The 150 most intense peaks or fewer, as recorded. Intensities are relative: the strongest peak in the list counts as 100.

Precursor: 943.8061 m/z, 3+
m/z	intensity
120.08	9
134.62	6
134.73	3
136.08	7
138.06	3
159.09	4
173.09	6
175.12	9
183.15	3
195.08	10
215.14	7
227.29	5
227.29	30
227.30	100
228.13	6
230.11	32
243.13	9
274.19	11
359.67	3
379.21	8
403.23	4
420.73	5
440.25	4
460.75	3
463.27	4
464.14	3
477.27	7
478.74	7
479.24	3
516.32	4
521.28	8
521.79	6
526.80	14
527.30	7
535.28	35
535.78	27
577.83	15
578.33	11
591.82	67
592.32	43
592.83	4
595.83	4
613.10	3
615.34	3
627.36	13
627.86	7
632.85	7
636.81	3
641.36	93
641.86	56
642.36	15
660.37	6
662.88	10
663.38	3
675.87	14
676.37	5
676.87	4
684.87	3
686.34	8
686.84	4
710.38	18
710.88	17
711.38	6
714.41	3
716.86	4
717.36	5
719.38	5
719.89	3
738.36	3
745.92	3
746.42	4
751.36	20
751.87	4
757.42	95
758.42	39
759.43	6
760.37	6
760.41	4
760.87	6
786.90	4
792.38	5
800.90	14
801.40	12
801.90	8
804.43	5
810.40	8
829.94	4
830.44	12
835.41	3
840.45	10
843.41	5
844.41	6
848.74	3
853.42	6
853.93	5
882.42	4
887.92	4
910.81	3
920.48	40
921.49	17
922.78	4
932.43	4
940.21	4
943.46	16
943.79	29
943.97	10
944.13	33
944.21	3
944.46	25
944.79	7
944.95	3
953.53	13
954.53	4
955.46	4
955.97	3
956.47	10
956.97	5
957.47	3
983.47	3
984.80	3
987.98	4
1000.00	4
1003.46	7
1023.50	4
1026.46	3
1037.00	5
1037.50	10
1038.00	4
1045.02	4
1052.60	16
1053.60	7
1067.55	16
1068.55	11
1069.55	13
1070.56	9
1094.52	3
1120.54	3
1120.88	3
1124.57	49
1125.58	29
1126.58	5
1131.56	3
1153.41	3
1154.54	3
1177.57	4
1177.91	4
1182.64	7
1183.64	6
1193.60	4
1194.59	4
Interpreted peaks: 175.12 y1 +R; 274.19 y2 +V; 403.23 y3 +E; 516.32 y4 +I; 660.37 y6 +GS; 757.42 y7 +P; 379.21 y7²⁺; 920.48 y8 +Y; 460.75 y8²⁺; 1067.55 y9 +F; 1124.57 y10 +G; 230.11 b2 +TQ; 440.25 b4 +PL; 956.47 b8; 478.74 b8²⁺; 1069.55 b9 +L; 535.28 b9²⁺; 1182.64 b10 +L; 591.82 b10²⁺; 641.36 b11²⁺ +V; 716.86 b12²⁺ +C[Trioxidation]; 760.37 b13²⁺ +S; 853.42 b15²⁺ +VS; 955.46 b17²⁺ +GF; 1037.00 b18²⁺ +Y; 1193.60 y11-H2O; 1194.59 y11-NH3; 632.85 b11-NH3²⁺; 751.36 b13-H2O²⁺; 800.90 b14-H2O²⁺; 844.41 b15-H2O²⁺; 215.14 int IE-CO; 228.13 int NL; 243.13 int IE; 120.08 imm. F; 136.08 imm. Y; 479.24 b8²⁺ M+1; 535.78 b9²⁺ M+1; 592.32 b10²⁺ M+1; 592.83 b10²⁺ M+2; 641.86 b11²⁺ M+1; 642.36 b11²⁺ M+2; 717.36 b12²⁺ M+1; 751.87 b13-H2O²⁺ M+1; 758.42 y7 M+1; 759.43 y7 M+2; 760.87 b13²⁺ M+1; 801.40 b14-H2O²⁺ M+1; 801.90 b14-H2O²⁺ M+2; 853.93 b15²⁺ M+1; 921.49 y8 M+1; 955.97 b17²⁺ M+1; 957.47 b8 M+1; 1037.50 b18²⁺ M+1; 1038.00 b18²⁺ M+2; 1068.55 y9 M+1; 1070.56 b9 M+1; 1125.58 y10 M+1; 1126.58 y10 M+2; 1183.64 b10 M+1
Suggested sequence: TQPLQHHNLLVC[Trioxidation]SVSGFYPGSIEVR
Confidence: 90%
Calculated mass: 2828.3916 Da
Explained intensity: 57%
Backbone bonds with an ion: 17 of 24
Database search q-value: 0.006
Observed mass: 2828.396 Da
Order taken from the database: T1-Q2, P3-L4, Q5-N8, V14-S15, G20-S21

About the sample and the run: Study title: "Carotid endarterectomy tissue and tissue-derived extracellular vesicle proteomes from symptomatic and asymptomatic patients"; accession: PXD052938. This sample is of Homo sapiens origin. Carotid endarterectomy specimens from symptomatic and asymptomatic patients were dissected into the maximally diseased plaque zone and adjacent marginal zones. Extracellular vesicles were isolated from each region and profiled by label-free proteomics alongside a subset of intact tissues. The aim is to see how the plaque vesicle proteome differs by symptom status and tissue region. Protease used: trypsin. Setup: Orbitrap Exploris 480, HCD.